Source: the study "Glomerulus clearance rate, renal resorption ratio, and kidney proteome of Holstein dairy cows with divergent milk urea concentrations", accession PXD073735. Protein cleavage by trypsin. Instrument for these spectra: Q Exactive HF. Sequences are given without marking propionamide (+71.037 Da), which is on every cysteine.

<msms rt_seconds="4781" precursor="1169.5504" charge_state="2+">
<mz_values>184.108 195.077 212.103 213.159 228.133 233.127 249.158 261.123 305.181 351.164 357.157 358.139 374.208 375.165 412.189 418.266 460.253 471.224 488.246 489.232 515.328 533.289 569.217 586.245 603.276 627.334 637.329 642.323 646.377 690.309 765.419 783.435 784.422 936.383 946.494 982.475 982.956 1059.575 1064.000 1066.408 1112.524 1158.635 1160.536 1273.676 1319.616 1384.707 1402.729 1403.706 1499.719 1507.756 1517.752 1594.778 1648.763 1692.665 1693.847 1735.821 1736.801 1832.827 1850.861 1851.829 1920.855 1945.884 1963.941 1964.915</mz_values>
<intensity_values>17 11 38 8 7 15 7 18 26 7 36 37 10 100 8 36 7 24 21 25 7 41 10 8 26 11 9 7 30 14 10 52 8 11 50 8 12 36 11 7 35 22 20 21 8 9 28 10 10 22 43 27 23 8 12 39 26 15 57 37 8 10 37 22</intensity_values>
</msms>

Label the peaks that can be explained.
305.18 is y3+ +GTK | 418.27 is y4+ +L | 533.29 is y5+ +D | 646.38 is y6+ +L | 783.44 is y7+ +H | 946.49 is y8+ +Y | 1059.58 is y9+ +L | 1158.64 is y10+ +V | 1273.68 is y11+ +D | 1402.73 is y12+ +E | 1517.75 is y13+ +D | 1648.76 is y14+ +M | 1735.82 is y15+ +S | 1850.86 is y16+ +D | 1963.94 is y17+ +L | 982.48 is y17++ | 1064.00 is y18++ +Y | 1112.52 is y19++ +P | 212.10 is b2+ +NP | 375.17 is b3+ +Y | 488.25 is b4+ +L | 603.28 is b5+ +D | 690.31 is b6+ +S | 936.38 is b8+ +MD | 1920.86 is b16+ | 765.42 is y7-H2O+ | 1384.71 is y12-H2O+ | 1499.72 is y13-H2O+ | 1832.83 is y16-H2O+ | 1945.88 is y17-H2O+ | 195.08 is b2-NH3+ | 357.16 is b3-H2O+ | 358.14 is b3-NH3+ | 471.22 is b4-NH3+ | 586.25 is b5-NH3+ | 184.11 is a2+ | 460.25 is a4+ | 1160.54 is parent-H2O++ | 213.16 is internal VL | 233.13 is internal PY-CO | 261.12 is internal PY | 374.21 is internal PYL | 489.23 is internal PYLD

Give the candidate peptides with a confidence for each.
NPYLDSMDEDVLYHLDLGTK 99%

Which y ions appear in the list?
y3, y4, y5, y6, y7, y8, y9, y10, y11, y12, y13, y14, y15, y16, y17, y18 and y19.

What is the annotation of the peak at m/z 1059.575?
The peak at m/z 1059.575 is the ion y9+, which here means the last 9 residues (LYHLDLGTK), charge 1+.

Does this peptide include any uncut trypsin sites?
No missed sites.

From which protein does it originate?
Uridine phosphorylase (UPP2, A0AAF6DLQ4), residues 69 to 88.